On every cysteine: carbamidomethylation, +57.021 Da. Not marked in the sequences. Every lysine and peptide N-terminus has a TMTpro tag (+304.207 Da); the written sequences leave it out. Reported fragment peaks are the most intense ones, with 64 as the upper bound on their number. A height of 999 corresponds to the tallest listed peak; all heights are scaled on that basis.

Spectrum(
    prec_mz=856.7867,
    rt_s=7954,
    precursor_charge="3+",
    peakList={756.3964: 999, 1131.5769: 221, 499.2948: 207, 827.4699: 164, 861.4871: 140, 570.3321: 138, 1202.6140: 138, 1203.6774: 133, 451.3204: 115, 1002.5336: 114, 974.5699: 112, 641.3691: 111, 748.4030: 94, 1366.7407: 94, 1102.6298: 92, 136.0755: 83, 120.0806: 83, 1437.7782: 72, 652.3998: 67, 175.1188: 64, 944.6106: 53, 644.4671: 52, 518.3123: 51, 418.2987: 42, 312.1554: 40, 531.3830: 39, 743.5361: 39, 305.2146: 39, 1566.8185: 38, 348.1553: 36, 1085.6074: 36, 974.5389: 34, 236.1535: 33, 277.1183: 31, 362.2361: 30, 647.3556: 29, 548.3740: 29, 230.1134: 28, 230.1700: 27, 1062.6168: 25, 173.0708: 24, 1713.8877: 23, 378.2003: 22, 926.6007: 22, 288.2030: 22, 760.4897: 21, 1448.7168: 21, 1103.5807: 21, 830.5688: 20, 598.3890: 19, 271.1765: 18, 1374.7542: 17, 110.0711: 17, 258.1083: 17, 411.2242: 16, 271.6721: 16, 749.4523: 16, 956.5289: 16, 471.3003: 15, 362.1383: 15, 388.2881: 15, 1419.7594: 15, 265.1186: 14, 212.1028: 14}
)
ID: GHAADVFEAYTQLLTEMVLR
Posterior probability: 0.99
Chemical formula: C109[13C]7H183N27[15N]2O34S
Calculated monoisotopic mass: 2567.3378 Da
Cleavages seen: 18 of 19
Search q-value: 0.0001
Source protein: E3 ubiquitin-protein ligase UBR4 (Ubr4, A2AN08)
Position in protein: 3144-3163
Taxon: Mus musculus
Neutral mass: 2567.338 Da
Residues whose order the peaks leave open: M17-V18
Peak annotations: 110.0711 [immonium H], 120.0806 [immonium F], 136.0755 [immonium Y], 175.1188 [y1+], 212.1028 [TQ-H2O internal], 230.1134 [TQ internal], 258.1083 [AAD internal], 265.1186 [YT internal], 271.1765 [y2-NH3+], 277.1183 [FE internal], 288.2030 [y2+], 305.2146 [intact tag], 348.1553 [FEA internal], 362.1383 [TEM internal], 362.2361 [b1+], 471.3003 [a2+], 499.2948 [b2+], 518.3123 [y4+], 570.3321 [b3+], 641.3691 [b4+], 647.3556 [y5+], 748.4030 [y6+], 756.3964 [b5+], 861.4871 [y7+], 974.5389 [a7+], 974.5699 [y8+], 1002.5336 [b7+], 1085.6074 [y9-NH3+], 1102.6298 [y9+], 1103.5807 [a8+], 1131.5769 [b8+], 1202.6140 [b9+], 1203.6774 [y10+], 1366.7407 [y11+], 1419.7594 [y12-H2O+], 1437.7782 [y12+], 1448.7168 [b11-H2O+], 1566.8185 [y13+], 1713.8877 [y14+]

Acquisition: The biological source of the sample is Mus musculus. Conditions of this sample: material: chondrocytes; extract: total protein (unenriched); fraction: 07. Proteins were digested with trypsin. Run on Orbitrap Fusion Lumos.